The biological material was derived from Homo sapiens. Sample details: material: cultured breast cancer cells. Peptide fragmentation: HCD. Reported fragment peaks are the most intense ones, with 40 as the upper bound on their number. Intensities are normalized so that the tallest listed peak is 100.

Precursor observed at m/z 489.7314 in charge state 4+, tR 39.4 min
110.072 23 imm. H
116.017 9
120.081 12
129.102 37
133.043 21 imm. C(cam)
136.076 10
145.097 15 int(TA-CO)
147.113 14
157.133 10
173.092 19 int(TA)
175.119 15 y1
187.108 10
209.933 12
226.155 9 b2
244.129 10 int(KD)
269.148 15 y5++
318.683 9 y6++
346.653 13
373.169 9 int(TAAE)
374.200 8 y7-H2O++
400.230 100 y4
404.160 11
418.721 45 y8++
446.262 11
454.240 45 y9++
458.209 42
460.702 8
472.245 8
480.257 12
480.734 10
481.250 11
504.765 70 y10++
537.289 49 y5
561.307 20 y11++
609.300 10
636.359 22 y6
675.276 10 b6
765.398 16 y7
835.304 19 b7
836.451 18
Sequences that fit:
1. PKDSC[+57.0215]SC[+57.0215]LTAAEVHPAGR (secure)
Mods: carbamidomethylation on C5 and carbamidomethylation on C7
Monoisotopic mass: 1954.8989 Da
Error: -1.2 ppm
Backbone bonds with an ion: 11 of 17
Protein: Tyrosine-protein kinase receptor UFO (AXL, P30530)
Organism: Homo sapiens
Measured neutral mass: 1954.896 Da
Order taken from the database: P1-K2, D3-S6, P15-G17